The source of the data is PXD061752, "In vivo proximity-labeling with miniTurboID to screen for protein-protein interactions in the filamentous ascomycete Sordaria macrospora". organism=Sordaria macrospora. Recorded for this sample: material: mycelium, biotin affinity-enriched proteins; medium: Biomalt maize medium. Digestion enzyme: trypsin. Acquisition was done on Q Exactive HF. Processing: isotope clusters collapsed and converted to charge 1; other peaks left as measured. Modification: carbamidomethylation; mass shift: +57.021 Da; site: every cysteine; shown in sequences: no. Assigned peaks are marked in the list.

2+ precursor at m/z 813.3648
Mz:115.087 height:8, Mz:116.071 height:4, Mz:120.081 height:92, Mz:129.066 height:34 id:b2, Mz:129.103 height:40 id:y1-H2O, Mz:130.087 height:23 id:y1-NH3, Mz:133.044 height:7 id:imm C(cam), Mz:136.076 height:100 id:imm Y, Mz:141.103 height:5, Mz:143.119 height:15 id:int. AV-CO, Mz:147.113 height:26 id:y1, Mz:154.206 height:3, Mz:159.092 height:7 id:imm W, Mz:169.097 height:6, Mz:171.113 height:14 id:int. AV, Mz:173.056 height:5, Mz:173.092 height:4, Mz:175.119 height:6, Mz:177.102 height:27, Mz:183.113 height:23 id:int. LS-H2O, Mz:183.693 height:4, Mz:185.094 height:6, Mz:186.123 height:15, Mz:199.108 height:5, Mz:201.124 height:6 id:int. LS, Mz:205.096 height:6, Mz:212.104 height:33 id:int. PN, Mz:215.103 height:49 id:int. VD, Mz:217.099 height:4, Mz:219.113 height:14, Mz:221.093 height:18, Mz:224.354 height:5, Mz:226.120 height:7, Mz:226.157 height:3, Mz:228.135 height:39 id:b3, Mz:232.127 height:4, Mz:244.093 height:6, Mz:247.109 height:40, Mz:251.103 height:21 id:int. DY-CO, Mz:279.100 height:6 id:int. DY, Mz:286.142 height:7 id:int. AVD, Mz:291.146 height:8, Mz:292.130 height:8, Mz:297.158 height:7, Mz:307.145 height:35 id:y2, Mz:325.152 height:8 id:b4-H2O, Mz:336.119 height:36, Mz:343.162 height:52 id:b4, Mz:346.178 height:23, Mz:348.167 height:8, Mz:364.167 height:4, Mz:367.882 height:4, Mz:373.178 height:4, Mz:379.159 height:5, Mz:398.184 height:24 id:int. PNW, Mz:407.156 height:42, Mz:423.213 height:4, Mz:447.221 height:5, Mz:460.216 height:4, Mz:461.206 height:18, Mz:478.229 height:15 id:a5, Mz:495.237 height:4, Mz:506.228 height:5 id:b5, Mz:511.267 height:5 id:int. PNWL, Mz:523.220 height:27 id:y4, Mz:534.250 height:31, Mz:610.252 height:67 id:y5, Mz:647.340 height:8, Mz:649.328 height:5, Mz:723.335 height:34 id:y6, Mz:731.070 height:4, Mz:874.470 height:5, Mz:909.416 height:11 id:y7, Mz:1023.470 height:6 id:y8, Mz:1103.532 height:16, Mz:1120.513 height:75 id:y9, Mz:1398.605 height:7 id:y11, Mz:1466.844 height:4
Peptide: GAVDYPNWLSSECK, 99%
PTMs: only the fixed ones | Molecular formula: C71H104N18O24S | Calculated mass: 1624.7192 Da | Error: -2.5 ppm | Residues the ladder does not order: G1-A2, S11-E12